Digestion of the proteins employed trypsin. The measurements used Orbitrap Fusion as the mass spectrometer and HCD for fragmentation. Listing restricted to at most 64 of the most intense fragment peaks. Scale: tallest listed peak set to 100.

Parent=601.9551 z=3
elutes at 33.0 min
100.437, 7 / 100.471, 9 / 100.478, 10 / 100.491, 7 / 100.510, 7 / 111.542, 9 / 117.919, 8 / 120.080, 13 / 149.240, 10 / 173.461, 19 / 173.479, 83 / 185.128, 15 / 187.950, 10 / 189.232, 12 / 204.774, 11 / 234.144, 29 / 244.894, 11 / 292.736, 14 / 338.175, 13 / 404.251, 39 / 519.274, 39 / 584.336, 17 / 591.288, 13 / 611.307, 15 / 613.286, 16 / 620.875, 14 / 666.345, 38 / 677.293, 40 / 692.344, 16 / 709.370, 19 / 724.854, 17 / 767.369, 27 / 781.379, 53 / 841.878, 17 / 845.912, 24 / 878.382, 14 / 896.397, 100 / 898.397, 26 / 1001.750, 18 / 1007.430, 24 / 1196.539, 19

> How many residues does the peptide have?
The peptide has 17 residues.

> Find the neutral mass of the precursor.
1802.843 Da; that is (m/z − 1.00728) times 3.

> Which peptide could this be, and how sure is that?
NGVSHLTAQDDFDGISK - 0.99

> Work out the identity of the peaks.
  120.080 imm F
  234.144 y2
  404.251 y4
  519.274 y5
  591.288 b6-NH3
  666.345 y6
  692.344 b7-NH3
  709.370 b7
  767.369 y14++
  781.379 y7
  878.382 y8-H2O
  896.397 y8
  1007.430 y9-NH3
  1196.539 y11

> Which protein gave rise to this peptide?
Acetyl-CoA/biotin carboxylase (cut6, B6K3W9), residues 1837 to 1853.